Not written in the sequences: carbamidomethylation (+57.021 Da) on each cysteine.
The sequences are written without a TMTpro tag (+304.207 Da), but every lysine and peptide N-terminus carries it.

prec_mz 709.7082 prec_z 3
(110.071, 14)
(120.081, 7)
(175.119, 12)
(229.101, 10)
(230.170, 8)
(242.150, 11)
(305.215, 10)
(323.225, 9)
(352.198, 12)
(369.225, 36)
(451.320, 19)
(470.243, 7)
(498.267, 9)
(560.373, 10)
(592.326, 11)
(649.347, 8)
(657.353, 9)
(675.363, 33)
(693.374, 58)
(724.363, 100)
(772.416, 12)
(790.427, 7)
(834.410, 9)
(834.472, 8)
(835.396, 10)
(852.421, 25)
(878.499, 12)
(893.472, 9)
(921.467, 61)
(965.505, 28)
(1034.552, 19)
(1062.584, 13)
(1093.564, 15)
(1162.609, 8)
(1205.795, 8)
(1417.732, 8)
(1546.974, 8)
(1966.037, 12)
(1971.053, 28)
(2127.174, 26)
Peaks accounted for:
y1 175.119
PM internal 229.101
LQ internal 242.150
intact tag 305.215
y3-NH3 352.198
y3 369.225
PMLQ internal 470.243
y4 498.267
b3 592.326
b4-H2O 675.363
b4 693.374
y6 724.363
b5-H2O 772.416
b5 790.427
y7-H2O 834.410
y7-NH3 835.396
y7 852.421
a6 893.472
b6 921.467
y8 965.505
b7 1034.552
y9 1093.564
b8 1162.609
What it could be:
- EGTTPMLQLQPEEPPR | 99%
Theoretical neutral mass: 2126.1002 Da
Backbone bonds with an ion: 11 of 15
Source protein: Laminin subunit alpha-5 (Lama5, F1MAN8)
Protein's organism: Rattus norvegicus
Observed mass: 2126.103 Da
Residues whose order the peaks leave open: E1-T3, P11-E12

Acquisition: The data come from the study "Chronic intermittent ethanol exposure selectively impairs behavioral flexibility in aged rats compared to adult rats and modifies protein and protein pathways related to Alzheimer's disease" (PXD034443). The sample analysed here came from Rattus norvegicus. The sample: material: hippocampus; time: young adult (8 weeks old at start); tmt mix: ethanol gavage and water gavage rats; fraction: 17. Digestion protease: trypsin. The instrument was Q Exactive HF.